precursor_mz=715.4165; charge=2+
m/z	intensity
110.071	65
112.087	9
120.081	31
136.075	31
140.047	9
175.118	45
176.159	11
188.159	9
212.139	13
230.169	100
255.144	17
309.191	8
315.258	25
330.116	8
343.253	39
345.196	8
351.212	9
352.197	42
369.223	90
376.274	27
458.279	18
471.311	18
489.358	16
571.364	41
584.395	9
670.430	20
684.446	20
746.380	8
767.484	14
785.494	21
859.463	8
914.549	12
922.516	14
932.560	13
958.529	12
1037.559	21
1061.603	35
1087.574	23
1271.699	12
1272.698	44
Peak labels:
mz,ion
175.118,y1 +R
369.223,y3 +PP
746.380,y6 +TFE
859.463,y7 +I
958.529,y8 +V
1087.574,y9 +E
343.253,b1 +(+229.16)-I
571.364,b3 +EV
684.446,b4 +I
785.494,b5 +T
932.560,b6 +F
1061.603,b7 +E
255.144,y2-NH3
351.212,y3-H2O
352.197,y3-NH3
767.484,b5-H2O
914.549,b6-H2O
315.258,a1
112.087,imm. R-NH3
120.081,imm. F
230.169,intact tag
Ranking:
1. (+229.16)-IEVITFEPPR | very strong
Precursor mass error: +0.3 ppm
Intensity explained: 63%
Bonds covered: 8 of 9
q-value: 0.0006
Measured neutral mass: 1428.818 Da
Residues whose order the peaks leave open: none

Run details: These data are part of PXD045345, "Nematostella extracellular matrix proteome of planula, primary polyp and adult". The origin of the sample is Nematostella vectensis. The proteins had been digested by trypsin. Mass spectrometer used: Q Exactive.